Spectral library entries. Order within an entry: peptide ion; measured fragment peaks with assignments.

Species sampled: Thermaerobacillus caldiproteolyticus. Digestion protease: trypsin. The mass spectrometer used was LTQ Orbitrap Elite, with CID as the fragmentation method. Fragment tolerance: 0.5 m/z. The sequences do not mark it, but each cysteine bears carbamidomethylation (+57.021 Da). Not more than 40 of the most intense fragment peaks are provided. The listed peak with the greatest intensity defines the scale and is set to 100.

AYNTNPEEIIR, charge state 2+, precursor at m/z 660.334
288.12	5	y(2)+
349.23	6	b(3)+
401.16	11	y(3)+
432.08	7	b(4)-H2O+
450.14	12	b(4)+
475.22	5	?
488.20	6	?
496.23	10	?
512.16	9	?
519.30	5	?
529.15	9	?
530.23	7	?
534.50	20	?
535.83	5	?
543.28	7	y(9)++
545.13	8	?
546.16	21	b(5)-H2O+
547.23	13	?
564.19	28	b(5)+
565.22	5	b(5)+ M+1
600.12	5	?
603.06	6	?
610.80	6	?
615.43	5	?
616.31	5	?
637.95	23	?
641.40	12	y(5)-H2O+
642.44	56	?
643.46	28	?
650.71	19	?
651.53	60	p-H2O++
703.52	5	?
756.39	100	y(6)+
757.48	29	y(6)+ M+1
870.48	26	y(7)+
871.44	5	y(7)+ M+1
971.51	10	y(8)+
972.56	6	y(8)+ M+1
1085.53	11	y(9)+
1145.47	5	b(10)+
Conf.: near certain, 99%

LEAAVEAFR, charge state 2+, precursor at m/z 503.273
215.08	21	a(2)+
243.10	33	b(2)+
249.13	12	?
250.25	5	?
277.08	7	?
278.09	6	?
281.01	26	?
299.08	6	?
303.15	5	?
314.19	15	b(3)+
318.23	5	?
322.18	7	y(2)+
385.21	16	b(4)+
393.24	9	y(3)+
415.05	11	?
456.30	8	a(5)+
461.47	7	?
484.36	36	b(5)+
485.27	20	?
486.18	7	?
493.82	63	p-H2O++
495.00	7	?
522.29	36	y(4)+
523.25	10	y(4)+ M+1
587.93	7	?
588.55	9	?
613.34	5	b(6)+
621.40	43	y(5)+
622.35	11	y(5)+ M+1
668.69	11	?
692.43	24	y(6)+
693.47	8	y(6)+ M+1
726.42	14	?
727.39	27	?
728.42	17	?
763.46	100	y(7)+
764.46	28	y(7)+ M+1
792.46	11	?
793.40	6	?
892.48	5	y(8)+
Conf.: near certain, 99%

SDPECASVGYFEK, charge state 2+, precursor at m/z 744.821
403.22	3	?
423.17	4	y(3)+
485.20	4	?
581.29	9	?
586.33	5	y(4)+
587.30	4	?
589.18	3	b(5)+
598.31	5	?
599.24	7	?
634.84	4	y(11)-H2O++
643.72	100	y(11)++
644.46	9	?
653.26	5	?
660.19	4	b(6)+
679.38	5	?
680.31	6	?
709.37	4	?
713.45	18	?
720.68	4	?
722.72	5	?
726.46	29	?
727.36	30	?
728.73	8	?
734.69	3	?
735.61	77	p-H2O++
829.38	9	y(7)+
846.32	6	b(8)+
889.52	25	?
890.51	12	?
900.41	7	y(8)+
1049.52	10	?
1050.51	5	?
1060.46	6	y(9)+
1150.57	12	?
1151.61	7	?
1199.54	4	?
1263.70	10	?
1264.63	8	?
1286.59	3	y(11)+
1350.68	5	?
Conf.: near certain, 99%

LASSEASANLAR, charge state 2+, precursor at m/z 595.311
328.13	7	?
410.21	8	?
429.23	14	?
430.20	7	?
448.27	10	?
463.24	12	?
473.27	12	y(4)+
480.27	7	?
481.26	13	?
482.17	10	?
488.21	9	b(5)+
494.42	14	?
503.37	12	y(10)++
524.19	13	?
530.42	8	?
535.22	7	?
541.18	9	b(6)-H2O+
542.20	9	?
544.33	17	y(5)+
559.23	17	b(6)+
560.30	7	b(6)+ M+1
565.02	9	?
567.29	7	?
572.63	15	?
573.56	25	?
576.34	15	?
577.26	54	?
578.19	23	?
585.43	22	?
586.41	100	p-H2O++
631.33	28	y(6)+
632.37	7	y(6)+ M+1
647.31	7	?
702.36	34	y(7)+
703.51	10	y(7)+ M+1
746.41	9	?
831.38	10	y(8)+ or b(9)+
918.44	7	y(9)+
1005.47	15	y(10)+
1016.63	7	?
Conf.: near certain, 99%